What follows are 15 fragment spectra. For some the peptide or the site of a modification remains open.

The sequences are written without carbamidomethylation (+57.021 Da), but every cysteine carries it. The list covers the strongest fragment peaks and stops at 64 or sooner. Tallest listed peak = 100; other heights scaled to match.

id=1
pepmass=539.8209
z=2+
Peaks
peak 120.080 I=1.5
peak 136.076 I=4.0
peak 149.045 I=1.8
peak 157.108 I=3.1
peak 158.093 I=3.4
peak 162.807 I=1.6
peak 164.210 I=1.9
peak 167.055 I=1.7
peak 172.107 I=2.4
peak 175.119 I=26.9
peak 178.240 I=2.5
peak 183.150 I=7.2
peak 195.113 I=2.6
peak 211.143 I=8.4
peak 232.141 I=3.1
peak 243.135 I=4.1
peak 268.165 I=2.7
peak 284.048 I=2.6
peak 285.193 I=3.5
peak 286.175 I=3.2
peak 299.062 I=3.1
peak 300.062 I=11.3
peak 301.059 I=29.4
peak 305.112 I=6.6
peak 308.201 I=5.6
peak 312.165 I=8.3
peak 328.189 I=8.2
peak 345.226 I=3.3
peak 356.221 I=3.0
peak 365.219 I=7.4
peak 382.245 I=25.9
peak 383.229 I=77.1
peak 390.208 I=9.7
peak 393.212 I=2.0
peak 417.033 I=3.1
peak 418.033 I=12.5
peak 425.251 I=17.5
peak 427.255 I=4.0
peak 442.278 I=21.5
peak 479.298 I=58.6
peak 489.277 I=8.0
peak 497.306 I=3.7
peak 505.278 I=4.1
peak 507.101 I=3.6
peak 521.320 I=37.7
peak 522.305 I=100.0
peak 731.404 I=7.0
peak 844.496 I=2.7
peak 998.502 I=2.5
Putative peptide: no reliable match
Precursor neutral mass: 1077.627 Da

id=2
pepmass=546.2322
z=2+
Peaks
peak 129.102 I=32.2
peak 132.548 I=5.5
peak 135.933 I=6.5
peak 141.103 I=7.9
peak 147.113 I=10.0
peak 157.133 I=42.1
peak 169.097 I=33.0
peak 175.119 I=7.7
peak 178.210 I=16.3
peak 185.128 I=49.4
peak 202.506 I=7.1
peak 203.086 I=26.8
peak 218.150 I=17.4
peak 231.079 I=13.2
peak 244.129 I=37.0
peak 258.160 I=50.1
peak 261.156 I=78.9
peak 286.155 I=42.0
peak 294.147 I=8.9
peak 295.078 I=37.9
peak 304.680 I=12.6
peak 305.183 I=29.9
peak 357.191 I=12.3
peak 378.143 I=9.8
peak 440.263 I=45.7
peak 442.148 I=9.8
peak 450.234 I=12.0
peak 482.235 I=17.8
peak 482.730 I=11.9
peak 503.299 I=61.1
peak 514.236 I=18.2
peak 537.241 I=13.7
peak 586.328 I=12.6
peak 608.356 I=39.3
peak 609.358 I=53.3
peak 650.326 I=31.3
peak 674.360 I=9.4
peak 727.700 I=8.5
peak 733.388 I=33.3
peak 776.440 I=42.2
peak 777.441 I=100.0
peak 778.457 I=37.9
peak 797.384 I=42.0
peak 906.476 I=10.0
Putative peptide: no peptide assigned
Precursor neutral mass: 1090.450 Da

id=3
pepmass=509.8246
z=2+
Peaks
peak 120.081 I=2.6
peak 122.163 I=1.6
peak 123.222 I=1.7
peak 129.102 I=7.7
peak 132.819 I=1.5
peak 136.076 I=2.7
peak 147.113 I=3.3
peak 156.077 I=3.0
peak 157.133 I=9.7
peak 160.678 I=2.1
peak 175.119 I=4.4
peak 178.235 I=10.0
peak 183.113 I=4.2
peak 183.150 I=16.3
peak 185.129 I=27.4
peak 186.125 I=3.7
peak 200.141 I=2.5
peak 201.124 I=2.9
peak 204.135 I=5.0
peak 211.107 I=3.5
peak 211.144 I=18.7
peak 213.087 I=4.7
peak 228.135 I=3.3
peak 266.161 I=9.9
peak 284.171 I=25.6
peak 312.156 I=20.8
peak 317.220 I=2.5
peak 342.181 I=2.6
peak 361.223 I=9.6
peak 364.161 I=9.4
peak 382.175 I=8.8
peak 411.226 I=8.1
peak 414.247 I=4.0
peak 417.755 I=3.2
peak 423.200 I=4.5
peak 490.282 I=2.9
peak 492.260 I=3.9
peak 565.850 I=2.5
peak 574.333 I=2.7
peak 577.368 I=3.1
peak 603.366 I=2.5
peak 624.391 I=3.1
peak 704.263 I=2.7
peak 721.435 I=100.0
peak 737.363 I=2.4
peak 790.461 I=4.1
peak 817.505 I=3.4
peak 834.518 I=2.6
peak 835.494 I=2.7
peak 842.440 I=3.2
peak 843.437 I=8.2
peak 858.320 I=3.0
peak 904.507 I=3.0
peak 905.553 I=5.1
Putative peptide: LALPLPPAAR, high, 90%
Matched intensity: 50% | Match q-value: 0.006 | Precursor neutral mass: 1017.635 Da | Order taken from the database: L5-P6, P7-A9
Fragment ions: [(175.119, "y1"), (414.247, "y4"), (624.391, "y6"), (721.435, "y7"), (361.223, "y7(2+)"), (834.518, "y8"), (905.553, "y9"), (185.129, "b2"), (817.505, "y8-NH3"), (157.133, "a2"), (183.150, "LP-CO internal"), (211.144, "LP internal")]

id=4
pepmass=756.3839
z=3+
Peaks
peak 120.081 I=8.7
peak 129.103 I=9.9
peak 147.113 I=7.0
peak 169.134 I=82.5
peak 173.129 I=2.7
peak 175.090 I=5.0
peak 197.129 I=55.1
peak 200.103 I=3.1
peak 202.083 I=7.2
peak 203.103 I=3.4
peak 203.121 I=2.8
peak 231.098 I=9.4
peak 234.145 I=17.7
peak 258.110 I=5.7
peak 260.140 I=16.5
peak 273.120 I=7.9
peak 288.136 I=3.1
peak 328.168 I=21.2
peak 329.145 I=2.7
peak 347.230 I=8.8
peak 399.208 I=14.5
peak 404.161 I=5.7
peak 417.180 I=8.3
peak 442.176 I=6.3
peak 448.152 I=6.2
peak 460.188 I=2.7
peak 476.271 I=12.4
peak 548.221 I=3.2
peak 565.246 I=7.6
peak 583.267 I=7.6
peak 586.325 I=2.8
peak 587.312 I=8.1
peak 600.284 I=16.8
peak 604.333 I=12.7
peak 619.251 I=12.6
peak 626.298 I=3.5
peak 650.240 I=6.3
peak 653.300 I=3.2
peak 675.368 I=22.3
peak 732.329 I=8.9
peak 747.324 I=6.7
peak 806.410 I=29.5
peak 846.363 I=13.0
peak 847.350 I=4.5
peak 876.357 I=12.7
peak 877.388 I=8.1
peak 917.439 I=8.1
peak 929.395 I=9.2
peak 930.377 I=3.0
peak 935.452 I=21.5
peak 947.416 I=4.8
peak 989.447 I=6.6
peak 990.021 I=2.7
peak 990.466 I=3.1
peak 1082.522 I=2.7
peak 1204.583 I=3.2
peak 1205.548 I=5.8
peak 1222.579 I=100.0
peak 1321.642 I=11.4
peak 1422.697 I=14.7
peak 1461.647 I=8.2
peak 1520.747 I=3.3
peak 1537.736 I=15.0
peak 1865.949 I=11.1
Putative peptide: no peptide assigned
Precursor neutral mass: 2266.130 Da

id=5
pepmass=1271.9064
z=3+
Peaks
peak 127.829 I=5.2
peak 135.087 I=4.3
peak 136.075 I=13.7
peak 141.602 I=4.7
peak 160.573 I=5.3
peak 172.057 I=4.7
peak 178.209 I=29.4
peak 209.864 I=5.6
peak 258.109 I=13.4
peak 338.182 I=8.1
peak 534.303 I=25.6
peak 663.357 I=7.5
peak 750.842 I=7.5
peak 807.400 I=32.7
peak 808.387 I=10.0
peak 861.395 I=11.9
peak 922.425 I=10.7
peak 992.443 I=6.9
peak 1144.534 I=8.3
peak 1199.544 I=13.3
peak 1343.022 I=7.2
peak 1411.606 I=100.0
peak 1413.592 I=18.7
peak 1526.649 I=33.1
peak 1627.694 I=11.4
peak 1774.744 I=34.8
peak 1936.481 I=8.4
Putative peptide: EQPTVTFEADPNAYYTLVFTDPDNYDGSEPVYR, high, 90%
Matched intensity: 69% | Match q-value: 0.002 | Species: Trichoplusia ni | Precursor neutral mass: 3812.697 Da | Order taken from the database: E1-Q2, P3-V18, P22-D23, N24-Y25, G27-S28, P30-V31, Y32-R33
Fragment ions: [(338.182, "y2"), (534.303, "y4"), (663.357, "y5"), (807.400, "y7"), (922.425, "y8"), (1199.544, "y10"), (1411.606, "y12"), (1526.649, "y13"), (1627.694, "y14"), (1774.744, "y15"), (258.109, "b2"), (136.075, "Y immonium")]

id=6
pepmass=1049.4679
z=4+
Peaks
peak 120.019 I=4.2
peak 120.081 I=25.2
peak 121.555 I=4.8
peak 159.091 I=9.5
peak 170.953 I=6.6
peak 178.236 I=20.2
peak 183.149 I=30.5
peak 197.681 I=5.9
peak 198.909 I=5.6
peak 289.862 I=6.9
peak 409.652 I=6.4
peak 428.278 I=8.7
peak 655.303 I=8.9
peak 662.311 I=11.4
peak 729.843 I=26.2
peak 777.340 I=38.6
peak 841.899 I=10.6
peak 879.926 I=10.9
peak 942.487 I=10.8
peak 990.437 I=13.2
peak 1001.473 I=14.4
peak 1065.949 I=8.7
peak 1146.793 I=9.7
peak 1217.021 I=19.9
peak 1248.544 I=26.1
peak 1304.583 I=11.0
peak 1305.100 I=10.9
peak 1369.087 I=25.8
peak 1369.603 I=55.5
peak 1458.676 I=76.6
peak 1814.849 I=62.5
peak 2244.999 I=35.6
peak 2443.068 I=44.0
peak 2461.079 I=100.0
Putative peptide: LEHRPTAHQNSNDSLGGWEDSEFEPIEENVDENNASK, high, 90%
Matched intensity: 69% | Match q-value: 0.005 | Species: Trichoplusia ni | Precursor neutral mass: 4193.842 Da | Order taken from the database: L1-H8, Q9-G17, W18-D20, S21-E22, P25-I26, N29-V30, E32-K37
Fragment ions: [(662.311, "y6"), (777.340, "y7"), (990.437, "y9"), (1248.544, "y11"), (1458.676, "y13"), (729.843, "y13(2+)"), (942.487, "b8"), (1814.849, "b17"), (2244.999, "b20"), (2461.079, "b22"), (1304.583, "b23(2+)"), (1369.087, "b24(2+)"), (841.899, "b15-H2O(2+)"), (2443.068, "b22-H2O"), (120.081, "F immonium"), (159.091, "W immonium")]

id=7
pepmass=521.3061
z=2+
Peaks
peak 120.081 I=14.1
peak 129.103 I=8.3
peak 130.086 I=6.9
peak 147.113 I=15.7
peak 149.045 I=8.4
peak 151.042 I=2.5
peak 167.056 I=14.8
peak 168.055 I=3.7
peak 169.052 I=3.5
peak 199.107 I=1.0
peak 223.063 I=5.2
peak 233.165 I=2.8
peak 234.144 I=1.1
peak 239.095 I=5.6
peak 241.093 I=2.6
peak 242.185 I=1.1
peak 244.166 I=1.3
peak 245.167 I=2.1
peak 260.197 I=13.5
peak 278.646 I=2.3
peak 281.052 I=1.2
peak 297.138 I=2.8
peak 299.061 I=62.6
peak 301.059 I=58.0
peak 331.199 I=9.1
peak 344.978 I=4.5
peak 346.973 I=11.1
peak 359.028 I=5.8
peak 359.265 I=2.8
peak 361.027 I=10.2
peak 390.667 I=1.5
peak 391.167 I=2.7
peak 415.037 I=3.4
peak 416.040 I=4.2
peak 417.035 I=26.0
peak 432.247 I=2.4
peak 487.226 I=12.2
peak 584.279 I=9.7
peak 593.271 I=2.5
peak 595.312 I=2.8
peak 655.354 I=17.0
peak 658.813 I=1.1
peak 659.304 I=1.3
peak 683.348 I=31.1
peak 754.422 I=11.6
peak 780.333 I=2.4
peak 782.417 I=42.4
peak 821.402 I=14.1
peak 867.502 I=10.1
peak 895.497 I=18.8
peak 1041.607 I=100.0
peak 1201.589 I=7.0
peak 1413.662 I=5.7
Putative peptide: SRENPVVLK, high, 85%
Matched intensity: 49% | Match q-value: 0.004 | Precursor neutral mass: 1040.598 Da | Order taken from the database: S1-N4
Fragment ions: [(147.113, "y1"), (260.197, "y2"), (359.265, "y3"), (487.226, "b4"), (584.279, "b5"), (683.348, "b6"), (782.417, "b7"), (895.497, "b8"), (129.103, "y1-H2O"), (130.086, "y1-NH3"), (242.185, "y2-H2O"), (655.354, "a6"), (754.422, "a7"), (867.502, "a8"), (1041.607, "precursor")]

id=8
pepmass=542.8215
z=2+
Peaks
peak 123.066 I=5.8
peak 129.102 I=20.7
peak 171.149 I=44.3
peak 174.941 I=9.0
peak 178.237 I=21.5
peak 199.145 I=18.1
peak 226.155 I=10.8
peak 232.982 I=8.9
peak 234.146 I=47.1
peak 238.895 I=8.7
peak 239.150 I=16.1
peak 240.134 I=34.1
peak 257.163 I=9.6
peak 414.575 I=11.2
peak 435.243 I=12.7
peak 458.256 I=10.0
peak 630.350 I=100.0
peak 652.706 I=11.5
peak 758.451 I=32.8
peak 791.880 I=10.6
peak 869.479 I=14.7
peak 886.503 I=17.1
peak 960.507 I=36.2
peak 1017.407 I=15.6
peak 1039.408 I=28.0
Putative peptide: VVQKPAIDSK, high, 90%
Matched intensity: 59% | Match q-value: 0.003 | Species: Trichoplusia ni | Precursor neutral mass: 1083.628 Da | Order taken from the database: P5-D8, S9-K10
Fragment ions: [(234.146, "y2"), (630.350, "y6"), (758.451, "y7"), (886.503, "y8"), (199.145, "b2"), (129.102, "y1-H2O"), (869.479, "y8-NH3"), (435.243, "y8-NH3(2+)"), (171.149, "a2"), (226.155, "KP internal"), (257.163, "QK internal")]

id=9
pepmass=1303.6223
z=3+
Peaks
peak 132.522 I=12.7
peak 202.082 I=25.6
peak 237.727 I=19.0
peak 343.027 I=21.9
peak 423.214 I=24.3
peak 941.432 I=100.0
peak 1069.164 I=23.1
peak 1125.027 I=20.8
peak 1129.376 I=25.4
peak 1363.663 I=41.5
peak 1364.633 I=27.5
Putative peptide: SNVATEITSQTELSSLPIETSDQNPPEVPENTTHDK, low, 60%
Precursor neutral mass: 3907.845 Da
Fragment ions: [(941.432, "y8"), (1363.663, "y12"), (202.082, "b2")]

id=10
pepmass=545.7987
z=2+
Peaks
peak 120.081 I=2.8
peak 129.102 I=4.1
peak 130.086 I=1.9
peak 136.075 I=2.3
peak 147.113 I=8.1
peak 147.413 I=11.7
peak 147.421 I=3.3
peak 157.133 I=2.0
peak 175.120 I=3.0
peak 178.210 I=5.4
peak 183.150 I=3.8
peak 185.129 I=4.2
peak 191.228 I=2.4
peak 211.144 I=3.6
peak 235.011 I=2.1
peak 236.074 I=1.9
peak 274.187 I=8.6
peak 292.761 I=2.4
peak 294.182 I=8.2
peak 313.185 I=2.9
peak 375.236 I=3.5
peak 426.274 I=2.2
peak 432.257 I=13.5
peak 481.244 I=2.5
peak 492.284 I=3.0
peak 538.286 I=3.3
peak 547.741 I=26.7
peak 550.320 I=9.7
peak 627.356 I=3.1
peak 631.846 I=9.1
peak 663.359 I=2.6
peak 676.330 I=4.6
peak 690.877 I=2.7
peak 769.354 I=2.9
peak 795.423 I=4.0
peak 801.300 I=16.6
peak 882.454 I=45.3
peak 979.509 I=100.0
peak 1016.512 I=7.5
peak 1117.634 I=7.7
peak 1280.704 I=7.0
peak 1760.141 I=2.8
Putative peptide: no reliable match
Precursor neutral mass: 1089.583 Da

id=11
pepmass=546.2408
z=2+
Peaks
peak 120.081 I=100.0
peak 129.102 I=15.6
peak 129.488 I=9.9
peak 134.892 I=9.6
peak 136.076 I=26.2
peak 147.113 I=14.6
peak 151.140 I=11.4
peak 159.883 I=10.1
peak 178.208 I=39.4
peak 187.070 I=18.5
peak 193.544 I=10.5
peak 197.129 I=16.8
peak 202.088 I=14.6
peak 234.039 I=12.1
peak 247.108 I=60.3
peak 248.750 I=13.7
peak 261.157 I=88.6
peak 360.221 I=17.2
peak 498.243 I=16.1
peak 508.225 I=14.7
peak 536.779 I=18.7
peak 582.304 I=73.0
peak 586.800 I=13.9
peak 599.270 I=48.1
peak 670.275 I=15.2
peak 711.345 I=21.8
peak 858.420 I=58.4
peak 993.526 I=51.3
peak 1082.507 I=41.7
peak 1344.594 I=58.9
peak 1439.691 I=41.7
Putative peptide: unassigned
Precursor neutral mass: 1090.467 Da

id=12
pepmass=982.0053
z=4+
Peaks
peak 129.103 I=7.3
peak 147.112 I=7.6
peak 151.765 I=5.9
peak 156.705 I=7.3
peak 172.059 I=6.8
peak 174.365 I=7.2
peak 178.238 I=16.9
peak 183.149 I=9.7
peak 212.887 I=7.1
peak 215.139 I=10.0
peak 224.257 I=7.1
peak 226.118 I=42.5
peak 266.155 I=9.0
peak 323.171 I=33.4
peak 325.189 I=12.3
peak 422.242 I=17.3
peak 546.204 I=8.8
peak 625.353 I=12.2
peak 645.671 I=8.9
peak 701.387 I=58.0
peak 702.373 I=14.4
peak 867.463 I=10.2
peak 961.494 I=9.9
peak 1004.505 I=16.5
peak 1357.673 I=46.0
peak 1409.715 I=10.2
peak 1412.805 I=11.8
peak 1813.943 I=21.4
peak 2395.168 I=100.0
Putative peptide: IEPSVVNIQEPPQVPQVEEPTEKPISETEPITDQK, low, 60%
Precursor neutral mass: 3923.992 Da
Fragment ions: [(147.112, "y1"), (701.387, "y6"), (1357.673, "y12"), (2395.168, "y21"), (625.353, "b6"), (129.103, "y1-H2O"), (215.139, "a2"), (226.118, "PQ internal"), (323.171, "PPQ internal")]

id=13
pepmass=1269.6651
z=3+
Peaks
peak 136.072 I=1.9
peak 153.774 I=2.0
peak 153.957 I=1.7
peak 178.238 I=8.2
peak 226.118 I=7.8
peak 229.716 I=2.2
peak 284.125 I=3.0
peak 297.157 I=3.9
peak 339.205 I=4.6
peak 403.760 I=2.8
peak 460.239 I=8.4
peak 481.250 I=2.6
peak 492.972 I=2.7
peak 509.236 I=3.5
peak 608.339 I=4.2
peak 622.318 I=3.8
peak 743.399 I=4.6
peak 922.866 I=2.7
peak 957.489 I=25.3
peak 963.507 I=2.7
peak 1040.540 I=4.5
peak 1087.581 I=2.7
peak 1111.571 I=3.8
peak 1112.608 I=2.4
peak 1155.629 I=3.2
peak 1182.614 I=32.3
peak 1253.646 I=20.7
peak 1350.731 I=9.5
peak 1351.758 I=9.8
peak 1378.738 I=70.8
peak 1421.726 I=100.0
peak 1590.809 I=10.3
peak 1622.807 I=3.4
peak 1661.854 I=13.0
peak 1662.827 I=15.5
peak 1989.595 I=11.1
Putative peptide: RVTEAVSPAEAAPVPDAPQLSVTVPAPAQPEVATPTDK, high, 90%
Matched intensity: 80% | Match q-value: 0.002 | Species: Trichoplusia ni | Precursor neutral mass: 3805.973 Da | Order taken from the database: R1-S7, P8-E10, P13-V14, P15-D16, P18-V24, P25-A26, P27-Q29, P30-T34, P35-K38
Fragment ions: [(460.239, "y4"), (957.489, "y9"), (1253.646, "y12"), (1421.726, "y14"), (743.399, "b7"), (1040.540, "b10"), (1111.571, "b11"), (1182.614, "b12"), (1378.738, "b14"), (1590.809, "b16"), (1661.854, "b17"), (1350.731, "a14"), (226.118, "PQ internal"), (284.125, "PDA internal"), (297.157, "APQ internal"), (339.205, "PQL internal"), (509.236, "PDAPQ internal"), (622.318, "PDAPQL internal")]

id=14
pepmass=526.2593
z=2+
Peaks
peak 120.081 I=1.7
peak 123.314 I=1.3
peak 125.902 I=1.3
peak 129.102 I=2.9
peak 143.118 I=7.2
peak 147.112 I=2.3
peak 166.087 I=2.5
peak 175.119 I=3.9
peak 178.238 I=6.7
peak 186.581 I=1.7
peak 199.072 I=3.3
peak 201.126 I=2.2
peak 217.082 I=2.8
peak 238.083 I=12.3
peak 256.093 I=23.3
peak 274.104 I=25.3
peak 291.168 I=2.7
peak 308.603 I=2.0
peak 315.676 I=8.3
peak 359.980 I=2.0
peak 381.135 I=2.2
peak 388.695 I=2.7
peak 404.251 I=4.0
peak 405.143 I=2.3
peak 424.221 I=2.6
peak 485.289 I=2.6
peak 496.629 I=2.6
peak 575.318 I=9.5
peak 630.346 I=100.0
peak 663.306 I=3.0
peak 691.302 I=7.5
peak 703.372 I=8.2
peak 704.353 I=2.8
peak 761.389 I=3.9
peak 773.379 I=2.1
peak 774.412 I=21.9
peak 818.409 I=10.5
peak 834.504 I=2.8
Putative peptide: unidentified
Precursor neutral mass: 1050.504 Da

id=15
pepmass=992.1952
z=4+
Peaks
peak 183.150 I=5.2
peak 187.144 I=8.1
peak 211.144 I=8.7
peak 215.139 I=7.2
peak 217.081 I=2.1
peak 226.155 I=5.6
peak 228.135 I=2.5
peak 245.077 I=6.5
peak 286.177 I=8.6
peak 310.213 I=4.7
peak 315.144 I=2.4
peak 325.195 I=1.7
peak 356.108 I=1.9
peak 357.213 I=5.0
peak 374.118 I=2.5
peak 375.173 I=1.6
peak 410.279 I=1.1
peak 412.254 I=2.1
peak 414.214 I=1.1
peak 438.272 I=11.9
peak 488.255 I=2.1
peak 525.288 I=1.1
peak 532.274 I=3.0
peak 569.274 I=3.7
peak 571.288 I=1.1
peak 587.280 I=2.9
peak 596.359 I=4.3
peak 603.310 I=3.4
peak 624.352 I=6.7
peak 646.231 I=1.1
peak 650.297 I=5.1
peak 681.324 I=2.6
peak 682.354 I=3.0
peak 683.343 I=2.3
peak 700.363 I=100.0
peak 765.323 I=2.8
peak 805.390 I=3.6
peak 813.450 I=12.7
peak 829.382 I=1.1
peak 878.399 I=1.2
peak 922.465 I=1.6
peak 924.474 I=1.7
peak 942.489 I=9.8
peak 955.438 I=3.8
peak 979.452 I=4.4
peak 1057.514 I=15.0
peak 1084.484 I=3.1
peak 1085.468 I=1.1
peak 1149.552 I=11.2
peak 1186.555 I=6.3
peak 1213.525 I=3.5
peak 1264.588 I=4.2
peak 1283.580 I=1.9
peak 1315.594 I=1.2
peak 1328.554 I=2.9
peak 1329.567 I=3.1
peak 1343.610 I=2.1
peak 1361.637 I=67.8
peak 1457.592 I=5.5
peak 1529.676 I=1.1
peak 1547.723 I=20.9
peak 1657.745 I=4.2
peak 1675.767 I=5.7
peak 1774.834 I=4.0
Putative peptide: TLAAMTSFVESDGEGAEPKPSVSEDDEEDELPARDEL, high, 90%
Matched intensity: 52% | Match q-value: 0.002 | Species: Trichoplusia ni | Precursor neutral mass: 3964.752 Da | Order taken from the database: T1-L2, T6-V9, E10-D26, R34-L37
Fragment ions: [(532.274, "y4"), (603.310, "y5"), (700.363, "y6"), (813.450, "y7"), (942.489, "y8"), (1057.514, "y9"), (1186.555, "y10"), (1315.594, "y11"), (215.139, "b2"), (286.177, "b3"), (357.213, "b4"), (488.255, "b5"), (922.465, "b9"), (682.354, "y6-H2O"), (683.343, "y6-NH3"), (924.474, "y8-H2O"), (571.288, "b6-H2O"), (805.390, "b8-H2O"), (187.144, "a2"), (183.150, "LP-CO internal"), (211.144, "LP internal"), (217.081, "ES internal"), (226.155, "PK internal"), (245.077, "ED internal"), (356.108, "DEE-H2O internal"), (374.118, "DEE internal"), (412.254, "KPSV internal")]

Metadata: The study covers Spodoptera frugiperda and Trichoplusia ni. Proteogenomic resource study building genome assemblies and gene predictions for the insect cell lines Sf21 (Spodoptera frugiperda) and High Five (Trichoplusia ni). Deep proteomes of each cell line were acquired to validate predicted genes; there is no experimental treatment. Cleaved with trypsin. Fragments with a clear isotope pattern were recalculated as singly charged ions.